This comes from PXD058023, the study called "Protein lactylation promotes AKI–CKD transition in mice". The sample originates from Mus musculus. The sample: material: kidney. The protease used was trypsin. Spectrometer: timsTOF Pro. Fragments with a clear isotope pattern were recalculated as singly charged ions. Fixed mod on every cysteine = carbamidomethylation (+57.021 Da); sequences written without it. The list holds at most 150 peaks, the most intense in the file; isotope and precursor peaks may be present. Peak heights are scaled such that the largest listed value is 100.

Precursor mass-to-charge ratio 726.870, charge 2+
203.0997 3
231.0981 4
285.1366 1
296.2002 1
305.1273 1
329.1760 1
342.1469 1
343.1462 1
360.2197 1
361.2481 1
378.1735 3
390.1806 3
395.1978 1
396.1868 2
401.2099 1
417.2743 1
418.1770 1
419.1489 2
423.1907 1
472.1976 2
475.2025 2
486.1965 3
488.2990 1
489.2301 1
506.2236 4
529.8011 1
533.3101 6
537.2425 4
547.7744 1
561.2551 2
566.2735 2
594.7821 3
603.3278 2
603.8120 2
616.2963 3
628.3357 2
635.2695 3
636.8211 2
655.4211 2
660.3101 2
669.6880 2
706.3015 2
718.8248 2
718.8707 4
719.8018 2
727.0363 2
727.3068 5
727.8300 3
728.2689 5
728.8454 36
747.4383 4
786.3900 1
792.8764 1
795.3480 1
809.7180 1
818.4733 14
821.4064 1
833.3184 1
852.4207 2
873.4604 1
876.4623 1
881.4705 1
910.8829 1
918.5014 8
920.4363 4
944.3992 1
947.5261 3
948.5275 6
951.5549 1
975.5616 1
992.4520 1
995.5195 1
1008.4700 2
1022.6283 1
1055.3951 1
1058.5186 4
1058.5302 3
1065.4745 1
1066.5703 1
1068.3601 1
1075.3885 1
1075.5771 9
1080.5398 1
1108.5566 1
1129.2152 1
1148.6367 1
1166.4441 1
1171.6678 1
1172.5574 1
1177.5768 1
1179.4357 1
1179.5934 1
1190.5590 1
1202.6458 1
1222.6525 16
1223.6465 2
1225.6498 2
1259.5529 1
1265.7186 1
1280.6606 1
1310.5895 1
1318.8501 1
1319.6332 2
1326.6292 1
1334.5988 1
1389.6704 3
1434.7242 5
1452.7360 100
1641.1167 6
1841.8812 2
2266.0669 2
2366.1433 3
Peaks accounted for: 533.3101 [y4] | 747.4383 [y5] | 818.4733 [y6] | 947.5261 [y7] | 1075.5771 [y8] | 1222.6525 [y9] | 231.0981 [b2] | 378.1735 [b3] | 506.2236 [b4] | 635.2695 [b5] | 706.3015 [b6] | 920.4363 [b7] | 203.0997 [a2] | 1452.7360 [p] | 1223.6465 [y9 iso1]
Best candidate: TEFQEAK[+86.0368]SWIK, 0.90
Chemical formula: C67H101N15O21
Monoisotopic mass: 1451.7296 Da
Matched intensity: 47%
Backbone bonds with an ion: 6 of 10
Observed mass: 1451.725 Da
Residues the ladder does not order: T1-E2, S8-K11